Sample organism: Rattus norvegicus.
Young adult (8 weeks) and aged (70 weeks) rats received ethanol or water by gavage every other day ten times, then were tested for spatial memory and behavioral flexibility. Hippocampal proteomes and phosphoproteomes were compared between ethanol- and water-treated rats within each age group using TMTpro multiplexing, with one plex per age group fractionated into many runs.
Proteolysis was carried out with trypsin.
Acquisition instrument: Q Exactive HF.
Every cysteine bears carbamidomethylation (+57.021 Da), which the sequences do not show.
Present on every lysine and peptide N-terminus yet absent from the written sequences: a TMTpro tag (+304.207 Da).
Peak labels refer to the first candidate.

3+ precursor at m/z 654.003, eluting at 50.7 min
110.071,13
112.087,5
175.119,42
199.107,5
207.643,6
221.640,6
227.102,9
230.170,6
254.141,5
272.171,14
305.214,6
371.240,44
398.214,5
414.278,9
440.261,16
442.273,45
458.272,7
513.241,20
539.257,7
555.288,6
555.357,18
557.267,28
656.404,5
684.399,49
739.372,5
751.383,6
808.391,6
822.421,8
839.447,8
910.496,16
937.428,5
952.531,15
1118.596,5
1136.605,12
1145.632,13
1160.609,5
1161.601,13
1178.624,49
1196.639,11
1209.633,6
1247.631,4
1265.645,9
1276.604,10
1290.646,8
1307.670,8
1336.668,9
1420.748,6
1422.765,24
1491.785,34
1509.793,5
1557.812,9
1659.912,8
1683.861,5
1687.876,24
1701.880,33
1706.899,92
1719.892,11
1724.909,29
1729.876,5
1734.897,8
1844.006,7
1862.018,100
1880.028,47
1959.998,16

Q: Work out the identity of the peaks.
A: 110.071 is imm. H | 112.087 is imm. R-NH3 | 175.119 is y1 | 199.107 is internal-EP-CO | 221.640 is b1²⁺ | 227.102 is internal-EP | 305.214 is tag ion | 371.240 is y3 | 414.278 is a1 | 440.261 is y4-H3PO4 | 442.273 is b1 | 555.288 is y5-H3PO4 | 555.357 is b2 | 656.404 is a3 | 684.399 is b3 | 839.447 is y8-H3PO4 | 910.496 is b5 | 937.428 is y8 | 952.531 is y9-H3PO4 | 1178.624 is y11-H3PO4 | 1276.604 is y11 | 1307.670 is y12-H3PO4 | 1420.748 is y13-H3PO4 | 1422.765 is b10 | 1491.785 is b11-H3PO4 | 1959.998 is parent

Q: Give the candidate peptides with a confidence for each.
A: HIEPELAGRDS[+79.9663]PVR
Reliability: confident, 99%